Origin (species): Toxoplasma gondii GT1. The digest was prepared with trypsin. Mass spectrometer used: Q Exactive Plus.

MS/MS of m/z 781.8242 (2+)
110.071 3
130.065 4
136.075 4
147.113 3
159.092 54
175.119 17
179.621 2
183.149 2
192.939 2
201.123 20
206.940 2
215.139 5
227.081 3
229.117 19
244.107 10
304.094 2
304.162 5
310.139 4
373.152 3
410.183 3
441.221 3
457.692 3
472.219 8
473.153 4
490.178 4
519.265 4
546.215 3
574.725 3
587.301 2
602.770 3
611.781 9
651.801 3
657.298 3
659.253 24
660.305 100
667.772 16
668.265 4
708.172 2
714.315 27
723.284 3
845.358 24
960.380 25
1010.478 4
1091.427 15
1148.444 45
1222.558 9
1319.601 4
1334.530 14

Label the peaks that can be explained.
y1 175.12
y2 304.16
y3 441.22
y5 657.30
y6 714.32
y7 845.36
y8 960.38
y9 1091.43
y9^2+ 546.22
y10 1148.44
y10^2+ 574.73
y11 1334.53
y11^2+ 667.77
b2 229.12
b4 472.22
y11-17^2+ 659.25
y12-18^2+ 723.28
a2 201.12
int. WG 244.11
int. GMD 304.09
int. EWG 373.15
int. WGMD 490.18
immonium H 110.07
immonium W 159.09

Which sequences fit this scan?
{"VEWGMDMGSEHER": "firm"}

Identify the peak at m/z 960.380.
m/z: 960.380 | Ion: y8 | Description: the last 8 residues (DMGSEHER), charge 1+